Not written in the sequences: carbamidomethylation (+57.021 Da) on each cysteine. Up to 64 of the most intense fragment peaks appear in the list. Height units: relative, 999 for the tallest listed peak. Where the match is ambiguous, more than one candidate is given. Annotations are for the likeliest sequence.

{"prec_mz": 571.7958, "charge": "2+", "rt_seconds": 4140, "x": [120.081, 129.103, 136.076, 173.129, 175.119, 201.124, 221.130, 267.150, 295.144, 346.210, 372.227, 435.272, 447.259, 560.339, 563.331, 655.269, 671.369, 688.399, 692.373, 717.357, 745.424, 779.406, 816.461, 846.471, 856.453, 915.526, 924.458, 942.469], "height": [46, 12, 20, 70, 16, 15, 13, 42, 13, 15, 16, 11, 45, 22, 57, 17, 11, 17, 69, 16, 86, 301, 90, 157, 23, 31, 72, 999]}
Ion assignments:
y1: 175.12
y3: 435.27
y4: 563.33
y5: 692.37
y6: 779.41
y7: 942.47
b2: 201.12
y7-H2O: 924.46
a2: 173.13
immonium F: 120.08
immonium Y: 136.08
Assignment: TVYSEQFIR
Match probability: 99%
Modifications: none | Elemental formula: C52H79N13O16 | Monoisotopic mass: 1141.5768 Da | Precursor mass error: +0.2 ppm | Matched intensity: 73% | Protein: Dynamin-like protein, putative (BN1205_058930, B9Q341) | Position in protein: 619-627 | Precursor neutral mass: 1141.577 Da

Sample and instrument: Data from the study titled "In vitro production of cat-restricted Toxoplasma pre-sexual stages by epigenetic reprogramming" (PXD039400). The study covers Homo sapiens and Toxoplasma gondii RH. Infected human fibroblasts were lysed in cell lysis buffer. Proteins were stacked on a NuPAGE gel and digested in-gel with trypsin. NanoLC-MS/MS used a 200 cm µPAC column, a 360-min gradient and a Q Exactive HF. The sample: strain: RH AP2XII-1 mAID / AP2XI-2 mAID; material: infected human foreskin fibroblast cells; genotype: AP2XII-1 and AP2XI-2 conditional double knockdown (auxin-inducible degron); treatment: indole-3-acetic acid (AP2 depletion); time: 48 h; medium: DMEM with 10% fetal bovine serum. Peptides were produced with trypsin as the protease. Acquisition was done on Q Exactive HF.